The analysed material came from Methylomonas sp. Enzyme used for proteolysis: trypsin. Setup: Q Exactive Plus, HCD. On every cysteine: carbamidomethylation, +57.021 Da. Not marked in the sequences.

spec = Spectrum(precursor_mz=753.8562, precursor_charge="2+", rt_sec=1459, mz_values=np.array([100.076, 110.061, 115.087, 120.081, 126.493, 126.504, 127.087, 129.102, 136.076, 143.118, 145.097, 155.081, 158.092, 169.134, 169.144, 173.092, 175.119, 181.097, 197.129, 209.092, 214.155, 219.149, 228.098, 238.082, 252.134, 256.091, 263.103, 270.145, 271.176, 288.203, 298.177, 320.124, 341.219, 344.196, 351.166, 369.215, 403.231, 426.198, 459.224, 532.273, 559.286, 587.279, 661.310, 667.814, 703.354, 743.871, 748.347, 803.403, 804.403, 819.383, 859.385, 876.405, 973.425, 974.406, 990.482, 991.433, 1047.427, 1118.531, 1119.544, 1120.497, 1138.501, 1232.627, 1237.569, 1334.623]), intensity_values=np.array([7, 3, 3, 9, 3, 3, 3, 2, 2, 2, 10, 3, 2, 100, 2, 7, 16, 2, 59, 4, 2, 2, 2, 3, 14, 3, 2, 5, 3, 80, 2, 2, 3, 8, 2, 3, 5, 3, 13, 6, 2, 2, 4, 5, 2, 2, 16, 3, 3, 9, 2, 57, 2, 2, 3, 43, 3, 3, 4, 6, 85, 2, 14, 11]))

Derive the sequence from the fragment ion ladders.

The neutral mass is 1505.698 Da for the 2+ precursor at m/z 753.8562.

y series read C-terminus first; origin at water plus a proton (19.018):
y1 175.119: +156.101 = R
y2 288.203: +113.084 = L/I
y3 403.231: +115.028 = D
y4 532.273: +129.042 = E
y5 661.310: +129.037 = E
y6 748.347: +87.037 = S
y7 819.383: +71.036 = A
y8 876.405: +57.022 = G
y9 991.433: +115.028 = D
y10 1138.501: +147.068 = F
y11 1237.569: +99.068 = V
y12 1334.623: +97.054 = P
From the last y ion up to MH+: 172.08 = a gap, perhaps A + T

b series, read from the N-terminus, beginning at a proton (1.007):
b2 173.092: +172.085 = a gap, perhaps A + T
b3 270.145: +97.053 = P
b4 369.215: +99.070 = V

Reading, N- to C-terminus: [gap 172.085]PVFDGASEEDLR (unresolved stretches are given as masses). Mass does not tell L from I, so L stands for either.

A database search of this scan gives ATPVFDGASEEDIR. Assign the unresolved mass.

172.085: AT, 172.085 by calculation
The peptide's calculated mass is 1505.700 Da.

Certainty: confident, 99%
Fragment assignments: internal-PV-CO 169.134, y10 1138.501, y2 288.203, internal-PV 197.129, y8 876.405, y9 991.433, y6 748.347, y1 175.119, y11 1237.569, b3-H2O 252.134, internal-PVFD 459.224, y12 1334.623, a2 145.097, imm F 120.081, y7 819.383, internal-PVF 344.196, b2 173.092, y10-H2O 1120.497, y4 532.273, y12^2 667.814, b3 270.145, y3 403.231, y5 661.310, b2-H2O 155.081, b4 369.215, y2-NH3 271.176, a4 341.219, y1-NH3 158.092, internal-PVFDGA 587.279, internal-TPV 298.177, internal-FDG 320.124, y9-NH3 974.406, y9-H2O 973.425, internal-FD 263.103, y8-NH3 859.385